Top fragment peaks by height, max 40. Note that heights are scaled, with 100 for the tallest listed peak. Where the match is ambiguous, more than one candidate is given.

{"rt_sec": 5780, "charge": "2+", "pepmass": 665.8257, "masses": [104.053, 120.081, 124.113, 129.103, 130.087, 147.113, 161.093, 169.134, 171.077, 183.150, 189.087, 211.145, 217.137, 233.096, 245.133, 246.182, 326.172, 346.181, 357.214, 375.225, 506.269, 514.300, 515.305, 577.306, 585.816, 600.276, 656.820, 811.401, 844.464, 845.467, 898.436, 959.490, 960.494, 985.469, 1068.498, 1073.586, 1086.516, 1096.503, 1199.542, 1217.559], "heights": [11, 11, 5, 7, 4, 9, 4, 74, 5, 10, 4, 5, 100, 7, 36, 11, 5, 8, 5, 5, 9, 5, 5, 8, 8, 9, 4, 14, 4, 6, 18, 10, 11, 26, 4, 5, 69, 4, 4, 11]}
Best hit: IMTSSFSAMEVK [high, 99%]
Formula: C57H95N13O19S2
Calculated monoisotopic mass: 1329.6309 Da
Measured neutral mass: 1329.637 Da
Fragment annotation:
104.053	immonium M
120.081	immonium F
129.103	y1-H2O
130.087	y1-NH3
147.113	y1
161.093	TS-CO internal
171.077	TS-H2O internal
189.087	TS internal
217.137	a2
233.096	MT internal
245.133	b2
246.182	y2
346.181	b3
357.214	y3-H2O
375.225	y3
506.269	y4
577.306	y5
600.276	y11-H2O^2
656.820	parent-H2O^2
811.401	y7
898.436	y8
985.469	y9
1068.498	y10-H2O
1086.516	y10
1199.542	y11-H2O
1217.559	y11

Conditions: Sample: Mus musculus. The proteins were cleaved with trypsin. Instrument: Q Exactive Plus (fragmentation by HCD).